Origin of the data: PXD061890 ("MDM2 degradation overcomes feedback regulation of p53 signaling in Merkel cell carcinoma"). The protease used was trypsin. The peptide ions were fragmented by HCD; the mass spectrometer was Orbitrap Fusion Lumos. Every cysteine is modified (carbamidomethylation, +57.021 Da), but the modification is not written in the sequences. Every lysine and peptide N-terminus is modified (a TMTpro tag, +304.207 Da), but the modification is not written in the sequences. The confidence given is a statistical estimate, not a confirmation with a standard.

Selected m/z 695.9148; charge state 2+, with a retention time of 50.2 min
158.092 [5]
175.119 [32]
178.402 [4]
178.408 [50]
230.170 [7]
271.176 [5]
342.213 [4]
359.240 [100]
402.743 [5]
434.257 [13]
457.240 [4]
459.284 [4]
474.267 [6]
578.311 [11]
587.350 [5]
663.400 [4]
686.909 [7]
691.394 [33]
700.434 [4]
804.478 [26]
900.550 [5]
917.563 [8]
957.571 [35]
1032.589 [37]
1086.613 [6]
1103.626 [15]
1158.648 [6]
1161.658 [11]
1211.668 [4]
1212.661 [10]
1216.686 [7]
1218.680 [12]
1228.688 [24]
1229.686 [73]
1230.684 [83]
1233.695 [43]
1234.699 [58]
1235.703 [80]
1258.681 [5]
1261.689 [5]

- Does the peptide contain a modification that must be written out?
  No modifications to list.

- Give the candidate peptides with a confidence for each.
  1. EGSIILDAIR [0.99]

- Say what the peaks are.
  y3 at 359.240 | b7 at 1032.589 | y9 at 957.571 | b4 at 691.394 | y1 at 175.119 | b5 at 804.478 | b8 at 1103.626 | b1 at 434.257 | b3 at 578.311 | b6 at 917.563 | p-H2O++ at 686.909 | y4 at 474.267 | y2-NH3 at 271.176 | y8 at 900.550 | y1-NH3 at 158.092 | y5 at 587.350 | y4-NH3 at 457.240 | y6 at 700.434 | y3-NH3 at 342.213 | a4 at 663.400

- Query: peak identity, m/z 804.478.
  m/z 804.478 represents b5, namely the first 5 residues (EGSII), charge 1+.

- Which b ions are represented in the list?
  b1, b3, b4, b5, b6, b7 and b8.

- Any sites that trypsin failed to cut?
  Zero.

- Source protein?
  ER degradation-enhancing alpha-mannosidase-like protein 3 (EDEM3, Q9BZQ6), residues 771 to 780.